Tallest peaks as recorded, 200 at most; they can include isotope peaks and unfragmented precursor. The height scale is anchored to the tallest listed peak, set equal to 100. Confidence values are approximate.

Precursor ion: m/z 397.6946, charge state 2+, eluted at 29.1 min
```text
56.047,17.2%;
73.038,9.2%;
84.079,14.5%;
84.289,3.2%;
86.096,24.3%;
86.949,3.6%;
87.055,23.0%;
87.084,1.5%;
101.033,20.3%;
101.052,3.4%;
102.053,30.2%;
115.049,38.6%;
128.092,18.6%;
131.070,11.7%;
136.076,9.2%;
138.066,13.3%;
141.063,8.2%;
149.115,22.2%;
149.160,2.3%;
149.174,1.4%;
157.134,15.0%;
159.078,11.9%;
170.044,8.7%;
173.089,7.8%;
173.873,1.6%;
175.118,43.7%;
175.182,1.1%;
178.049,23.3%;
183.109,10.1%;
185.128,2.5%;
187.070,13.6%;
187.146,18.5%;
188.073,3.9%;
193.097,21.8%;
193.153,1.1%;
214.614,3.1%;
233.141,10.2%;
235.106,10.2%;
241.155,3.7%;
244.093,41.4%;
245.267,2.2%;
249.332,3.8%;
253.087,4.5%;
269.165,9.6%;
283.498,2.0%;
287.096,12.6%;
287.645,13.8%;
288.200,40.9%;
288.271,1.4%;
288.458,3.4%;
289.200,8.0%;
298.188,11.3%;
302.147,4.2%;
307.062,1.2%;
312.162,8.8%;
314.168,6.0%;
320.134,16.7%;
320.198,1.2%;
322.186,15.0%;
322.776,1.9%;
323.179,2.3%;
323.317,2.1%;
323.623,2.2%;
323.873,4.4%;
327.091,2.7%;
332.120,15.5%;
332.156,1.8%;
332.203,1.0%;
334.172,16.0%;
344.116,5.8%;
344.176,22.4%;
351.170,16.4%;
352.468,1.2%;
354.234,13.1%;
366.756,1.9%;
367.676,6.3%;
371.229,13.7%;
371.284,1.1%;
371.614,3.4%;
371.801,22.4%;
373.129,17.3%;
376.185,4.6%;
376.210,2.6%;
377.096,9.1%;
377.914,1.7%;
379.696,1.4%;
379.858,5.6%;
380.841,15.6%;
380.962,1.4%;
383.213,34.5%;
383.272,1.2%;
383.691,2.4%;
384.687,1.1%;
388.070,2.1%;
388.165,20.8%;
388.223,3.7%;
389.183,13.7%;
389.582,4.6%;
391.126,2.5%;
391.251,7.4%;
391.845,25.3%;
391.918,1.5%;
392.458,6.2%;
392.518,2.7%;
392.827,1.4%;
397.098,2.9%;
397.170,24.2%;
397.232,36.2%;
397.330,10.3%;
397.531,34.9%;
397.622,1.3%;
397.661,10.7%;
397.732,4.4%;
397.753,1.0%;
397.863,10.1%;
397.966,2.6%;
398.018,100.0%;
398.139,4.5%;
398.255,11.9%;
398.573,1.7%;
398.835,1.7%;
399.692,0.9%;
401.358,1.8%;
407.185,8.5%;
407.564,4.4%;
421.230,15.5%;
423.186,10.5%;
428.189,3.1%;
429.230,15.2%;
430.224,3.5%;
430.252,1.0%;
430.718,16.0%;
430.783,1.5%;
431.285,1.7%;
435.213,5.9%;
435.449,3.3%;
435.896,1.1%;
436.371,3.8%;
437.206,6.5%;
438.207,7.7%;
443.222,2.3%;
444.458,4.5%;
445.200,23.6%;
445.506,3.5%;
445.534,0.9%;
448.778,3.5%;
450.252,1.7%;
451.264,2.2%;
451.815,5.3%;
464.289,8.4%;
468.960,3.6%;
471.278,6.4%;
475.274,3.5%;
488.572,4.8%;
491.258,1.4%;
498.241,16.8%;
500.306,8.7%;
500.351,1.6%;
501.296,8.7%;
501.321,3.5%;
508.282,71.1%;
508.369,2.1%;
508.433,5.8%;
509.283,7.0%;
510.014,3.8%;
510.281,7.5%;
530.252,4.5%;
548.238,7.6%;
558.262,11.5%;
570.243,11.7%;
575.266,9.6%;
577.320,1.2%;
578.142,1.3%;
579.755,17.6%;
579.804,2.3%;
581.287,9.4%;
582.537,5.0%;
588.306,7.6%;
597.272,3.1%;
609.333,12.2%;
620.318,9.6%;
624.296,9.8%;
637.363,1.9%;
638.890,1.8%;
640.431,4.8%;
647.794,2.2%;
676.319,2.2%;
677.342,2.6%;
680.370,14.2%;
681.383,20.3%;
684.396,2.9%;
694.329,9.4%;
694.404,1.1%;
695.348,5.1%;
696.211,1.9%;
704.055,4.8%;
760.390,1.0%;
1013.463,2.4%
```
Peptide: (carb)-GGEGYLR
Posterior probability: 70%
Alternatives: none of these (confidence 30%)
Interpreted peaks: 175.118 [y1], 288.200 [y2], 451.264 [y3], 508.282 [y4], 101.033 [b1], 287.096 [b3], 344.116 [b4], 491.258 [y4-17], 73.038 [a1], 86.096 [imm L/I], 102.053 [imm E], 136.076 [imm Y], 289.200 [y2 iso1], 509.283 [y4 iso1]

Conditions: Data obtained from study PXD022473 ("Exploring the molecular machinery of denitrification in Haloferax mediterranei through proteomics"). Organism of origin: Haloferax mediterranei ATCC 33500. Experimental condition: strain: R-4 (ATCC 33500); material: membrane fraction (detergent micelles); genotype: wild type; treatment: anaerobic with 50 mM nitrate (denitrifying); time: 6 days anaerobic incubation; medium: 20% salt water with 0.5% yeast extract; extract: Triton X-100 solubilised membrane proteins; method: reversed-phase peptide LC, positive ESI QTOF, Auto MS/MS. Proteins were subjected to digestion with trypsin. Fragmentation by CID.